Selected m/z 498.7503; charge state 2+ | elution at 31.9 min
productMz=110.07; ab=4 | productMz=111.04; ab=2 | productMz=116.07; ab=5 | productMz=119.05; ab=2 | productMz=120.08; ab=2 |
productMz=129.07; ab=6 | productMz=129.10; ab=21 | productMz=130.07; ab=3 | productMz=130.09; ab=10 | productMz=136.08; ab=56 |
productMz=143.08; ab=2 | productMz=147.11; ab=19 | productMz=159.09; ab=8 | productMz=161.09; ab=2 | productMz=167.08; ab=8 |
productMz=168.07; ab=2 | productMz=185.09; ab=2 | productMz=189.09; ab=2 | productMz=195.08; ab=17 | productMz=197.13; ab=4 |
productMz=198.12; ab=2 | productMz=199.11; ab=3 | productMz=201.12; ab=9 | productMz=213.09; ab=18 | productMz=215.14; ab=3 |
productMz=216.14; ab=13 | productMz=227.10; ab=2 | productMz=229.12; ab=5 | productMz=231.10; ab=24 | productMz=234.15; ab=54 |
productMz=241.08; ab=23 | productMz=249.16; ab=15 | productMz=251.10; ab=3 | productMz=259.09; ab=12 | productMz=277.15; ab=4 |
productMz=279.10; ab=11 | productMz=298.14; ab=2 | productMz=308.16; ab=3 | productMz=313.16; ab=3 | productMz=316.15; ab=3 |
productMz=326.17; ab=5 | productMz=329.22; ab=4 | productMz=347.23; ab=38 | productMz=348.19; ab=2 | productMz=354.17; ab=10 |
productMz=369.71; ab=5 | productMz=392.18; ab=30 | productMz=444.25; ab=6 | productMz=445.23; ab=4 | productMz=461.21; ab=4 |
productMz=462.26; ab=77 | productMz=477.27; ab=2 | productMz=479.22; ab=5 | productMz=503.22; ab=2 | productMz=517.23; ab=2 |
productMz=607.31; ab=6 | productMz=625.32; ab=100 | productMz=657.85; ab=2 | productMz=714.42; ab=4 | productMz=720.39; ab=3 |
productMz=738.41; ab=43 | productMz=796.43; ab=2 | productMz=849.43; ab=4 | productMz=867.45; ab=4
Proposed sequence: EELYDLSK
Posterior probability: 0.99
Not ruled out: none close
Mods: none
Monoisotopic mass: 995.4811 Da
Precursor mass error: +4.9 ppm
Share of listed intensity explained: 83%
Cleavages seen: 7 of 7
From protein: Fermitin family homolog 3 (FERMT3, Q86UX7)
Location: 159-166
Interpreted peaks:
  129.10 y1-H2O
  130.09 y1-NH3
  136.08 immonium Y
  147.11 y1
  201.12 int(LS)
  216.14 y2-H2O
  229.12 int(DL)
  231.10 a2
  234.15 y2
  241.08 b2-H2O
  249.16 int(LY-CO)
  251.10 int(YD-CO)
  259.09 b2
  277.15 int(LY)
  279.10 int(YD)
  298.14 int(DLS-H2O)
  313.16 y5 2+
  316.15 int(DLS)
  329.22 y3-H2O
  347.23 y3
  354.17 b3-H2O
  369.71 y6 2+
  392.18 int(LYD)
  444.25 y4-H2O
  445.23 y4-NH3
  462.26 y4
  479.22 int(YDLS)
  517.23 b4-H2O
  607.31 y5-H2O
  625.32 y5
  720.39 y6-H2O
  738.41 y6
  849.43 y7-H2O
  867.45 y7

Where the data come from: Sampled organism(s): Homo sapiens. Fragmentation method: HCD.